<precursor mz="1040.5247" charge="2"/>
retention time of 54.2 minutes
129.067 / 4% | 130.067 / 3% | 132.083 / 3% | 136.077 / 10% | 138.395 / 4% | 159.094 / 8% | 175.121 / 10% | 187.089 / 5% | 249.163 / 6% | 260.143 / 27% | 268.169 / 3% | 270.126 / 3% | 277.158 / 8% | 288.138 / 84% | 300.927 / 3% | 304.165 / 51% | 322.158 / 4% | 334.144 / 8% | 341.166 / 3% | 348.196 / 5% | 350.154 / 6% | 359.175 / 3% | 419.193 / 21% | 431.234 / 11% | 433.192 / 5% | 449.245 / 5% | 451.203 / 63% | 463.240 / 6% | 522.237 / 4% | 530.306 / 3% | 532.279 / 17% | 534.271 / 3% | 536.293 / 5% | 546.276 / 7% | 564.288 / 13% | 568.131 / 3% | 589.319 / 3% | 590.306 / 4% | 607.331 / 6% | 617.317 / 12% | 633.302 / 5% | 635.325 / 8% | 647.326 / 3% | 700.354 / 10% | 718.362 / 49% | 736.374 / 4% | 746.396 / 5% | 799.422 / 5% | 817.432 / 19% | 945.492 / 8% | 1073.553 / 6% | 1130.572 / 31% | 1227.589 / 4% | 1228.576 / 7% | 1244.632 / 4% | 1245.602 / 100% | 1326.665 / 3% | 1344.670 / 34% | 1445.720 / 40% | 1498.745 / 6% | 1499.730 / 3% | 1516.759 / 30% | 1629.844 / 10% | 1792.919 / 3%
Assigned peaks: y1 at 175.121, y2 at 304.165, y3 at 419.193, y4 at 532.279, y5 at 718.362, y6 at 817.432, y7 at 945.492, y8 at 1073.553, y9 at 1130.572, y10 at 1245.602, y11 at 1344.670, y12 at 1445.720, y13 at 1516.759, y14 at 1629.844, y15 at 1792.919, b2 at 288.138, b3 at 451.203, b4 at 564.288, b5 at 635.325, b6 at 736.374, y5-H2O at 700.354, y6-H2O at 799.422, y10-H2O at 1227.589, y10-NH3 at 1228.576, y11-H2O at 1326.665, y13-H2O at 1498.745, y13-NH3 at 1499.730, b2-H2O at 270.126, b3-H2O at 433.192, b4-H2O at 546.276, b5-H2O at 617.317, a2 at 260.143, a4 at 536.293, a5 at 607.331, internal-YL-CO at 249.163, internal-YL at 277.158, internal-WY-CO at 322.158, internal-YLA at 348.196, internal-WY at 350.154, internal-YLAT at 449.245, internal-WYL at 463.240, Imm-Y at 136.077, Imm-W at 159.094
ID: TWYLATVS(fo)GQQVWIDER (90%)
Chemical formula: C95H138N24O29 | Monoisotopic mass: 2079.0062 Da | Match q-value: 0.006 | Protein's organism: Leuconostoc gelidum

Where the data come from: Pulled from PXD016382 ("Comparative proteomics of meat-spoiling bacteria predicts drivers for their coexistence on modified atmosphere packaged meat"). Sample conditions: material: bacterial cells; medium: meat simulation medium; time: exponential growth phase. Peptides were generated by digestion with trypsin. Run on Q Exactive HF-X, fragmented with HCD.